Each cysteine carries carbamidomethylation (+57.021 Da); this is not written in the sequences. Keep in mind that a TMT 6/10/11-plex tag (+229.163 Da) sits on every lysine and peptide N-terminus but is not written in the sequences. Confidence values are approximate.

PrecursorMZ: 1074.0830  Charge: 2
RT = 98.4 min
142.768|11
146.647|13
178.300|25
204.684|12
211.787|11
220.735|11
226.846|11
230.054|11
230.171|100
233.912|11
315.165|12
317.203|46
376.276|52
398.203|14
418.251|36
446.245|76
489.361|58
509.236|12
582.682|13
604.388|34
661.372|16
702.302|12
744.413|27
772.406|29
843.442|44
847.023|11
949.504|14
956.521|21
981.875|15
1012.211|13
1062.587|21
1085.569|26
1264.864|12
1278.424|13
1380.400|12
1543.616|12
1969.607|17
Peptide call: SEPTQALELTEDDIK
Assignment confidence: very high, 99%
Elemental formula: C87[13C]8H157N19[15N]2O34
Calculated mass: 2146.1411 Da
Cleavages seen: 10 of 14
Protein match: Thioredoxin-like protein 1 (Txnl1, Q8CDN6)
Neutral mass: 2146.151 Da
What each peak is: {"cleaved tag": 230.171, "b1": 317.203, "y1": 376.276, "int(PTQA)": 398.203, "a2": 418.251, "b2": 446.245, "y2": 489.361, "y3": 604.388, "a5": 744.413, "b5": 772.406, "b6": 843.442, "y6": 949.504, "b7": 956.521, "y7": 1062.587, "b8": 1085.569}

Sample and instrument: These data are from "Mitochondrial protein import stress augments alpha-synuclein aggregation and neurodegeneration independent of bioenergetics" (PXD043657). The material is from Mus musculus. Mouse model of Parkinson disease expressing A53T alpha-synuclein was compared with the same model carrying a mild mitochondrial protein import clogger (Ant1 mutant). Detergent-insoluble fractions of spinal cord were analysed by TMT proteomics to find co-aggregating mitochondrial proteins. The sample: material: spinal cord, Triton X-100 insoluble fraction; extract: 0.5% Triton X-100 insoluble fraction. Digestion enzyme: trypsin. Measurements were performed with Orbitrap Fusion Lumos as the instrument.